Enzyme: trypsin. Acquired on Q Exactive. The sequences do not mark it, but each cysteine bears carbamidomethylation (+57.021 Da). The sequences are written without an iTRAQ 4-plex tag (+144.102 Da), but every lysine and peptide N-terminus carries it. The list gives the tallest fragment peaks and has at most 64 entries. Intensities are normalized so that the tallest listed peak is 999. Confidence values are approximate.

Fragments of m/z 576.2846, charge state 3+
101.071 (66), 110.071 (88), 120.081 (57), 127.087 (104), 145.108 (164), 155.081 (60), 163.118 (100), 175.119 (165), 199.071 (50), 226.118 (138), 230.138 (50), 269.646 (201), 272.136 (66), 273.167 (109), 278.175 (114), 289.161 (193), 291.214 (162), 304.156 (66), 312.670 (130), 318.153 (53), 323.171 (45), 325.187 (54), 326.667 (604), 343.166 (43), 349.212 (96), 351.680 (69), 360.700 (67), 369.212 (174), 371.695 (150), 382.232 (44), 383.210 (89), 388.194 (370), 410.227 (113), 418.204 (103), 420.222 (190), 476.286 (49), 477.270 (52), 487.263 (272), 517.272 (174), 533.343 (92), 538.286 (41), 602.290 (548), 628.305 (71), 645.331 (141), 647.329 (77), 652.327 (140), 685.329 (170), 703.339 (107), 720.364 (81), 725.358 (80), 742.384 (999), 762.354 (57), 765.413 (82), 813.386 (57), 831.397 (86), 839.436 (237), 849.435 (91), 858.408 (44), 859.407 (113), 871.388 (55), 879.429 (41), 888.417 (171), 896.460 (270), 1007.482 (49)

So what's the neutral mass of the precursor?
Neutral mass = 3 × (m/z − 1.00728) = 1725.832 Da.

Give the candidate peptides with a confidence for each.
QDVDTQGPPQVENR
Posterior probability: 99%
Next best: none

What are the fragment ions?
742.384: y6, 602.290: b4, 388.194: b2, 487.263: b3, 896.460: y8, 839.436: y7, 289.161: y2, 420.222: y7²⁺, 517.272: y4, 888.417: b7, 685.329: b5-H2O, 175.119: y1, 145.108: intact tag, 371.695: y6²⁺, 645.331: y5, 226.118: internal PQ, 273.167: b1, 703.339: b5, 127.087: internal GP-CO, 418.204: y3, 831.397: b6, 725.358: y6-NH3, 628.305: y5-NH3, 101.071: imm Q, 272.136: y2-NH3, 155.081: internal GP, 813.386: b6-H2O, 871.388: b7-NH3, 325.187: internal PQV, 1007.482: y9-NH3, 323.171: y5²⁺, 879.429: y8-NH3

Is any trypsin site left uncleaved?
None.

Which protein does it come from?
Ciliary microtubule inner protein 2A (Cimip2a, Q9D4K5), residues 107 to 120.

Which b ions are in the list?
b1, b2, b3, b4, b5, b6 and b7.

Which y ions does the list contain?
y1, y2, y3, y4, y5, y6, y7 and y8.